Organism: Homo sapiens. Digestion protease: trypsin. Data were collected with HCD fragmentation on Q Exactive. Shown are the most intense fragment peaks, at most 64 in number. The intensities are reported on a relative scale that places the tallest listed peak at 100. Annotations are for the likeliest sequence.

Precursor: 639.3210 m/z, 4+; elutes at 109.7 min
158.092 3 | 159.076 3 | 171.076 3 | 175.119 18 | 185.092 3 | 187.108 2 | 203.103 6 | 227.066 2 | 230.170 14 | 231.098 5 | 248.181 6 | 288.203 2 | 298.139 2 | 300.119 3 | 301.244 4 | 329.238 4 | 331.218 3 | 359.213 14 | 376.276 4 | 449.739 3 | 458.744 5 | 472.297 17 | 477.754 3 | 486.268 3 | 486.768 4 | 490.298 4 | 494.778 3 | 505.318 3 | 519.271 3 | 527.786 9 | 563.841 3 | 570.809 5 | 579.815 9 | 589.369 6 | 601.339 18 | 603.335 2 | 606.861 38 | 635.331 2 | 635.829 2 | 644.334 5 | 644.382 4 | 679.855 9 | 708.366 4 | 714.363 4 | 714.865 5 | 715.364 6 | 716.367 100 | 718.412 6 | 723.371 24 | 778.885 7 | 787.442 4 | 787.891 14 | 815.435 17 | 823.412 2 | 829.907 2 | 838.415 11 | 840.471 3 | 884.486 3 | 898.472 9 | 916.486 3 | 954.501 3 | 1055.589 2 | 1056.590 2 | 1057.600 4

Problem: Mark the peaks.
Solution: 158.09 -> y1-NH3 | 159.08 -> internal-SA | 175.12 -> y1 | 185.09 -> internal-TT-H2O | 203.10 -> internal-TT | 230.17 -> intact tag | 231.10 -> internal-TE | 288.20 -> y2 | 331.22 -> a1 | 359.21 -> b1 | 472.30 -> b2 | 486.27 -> y8-NH3 2+ | 486.77 -> y8-NH3 2+ isotope | 490.30 -> y4 | 494.78 -> y8 2+ | 589.37 -> y5 | 601.34 -> b3 | 716.37 -> b4 | 718.41 -> y6 | 787.44 -> a5 | 815.44 -> b5 | 898.47 -> b6-H2O | 916.49 -> b6

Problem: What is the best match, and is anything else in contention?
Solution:
1. (+229.16)-ELEDVTESAESM(+15.99)NREVTTLR - firm, 99%

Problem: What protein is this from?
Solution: Myosin-14 (MYH14, Q7Z406), residues 1923 to 1942.

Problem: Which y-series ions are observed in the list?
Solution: y1, y2, y4, y5, y6 and y8.

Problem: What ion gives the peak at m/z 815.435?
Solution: You are looking at b5 at m/z 815.435, which corresponds to the first 5 residues (ELEDV), charge 1+.

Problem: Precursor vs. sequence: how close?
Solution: Compared with the calculated m/z (639.3181), the error amounts to +4.6 ppm.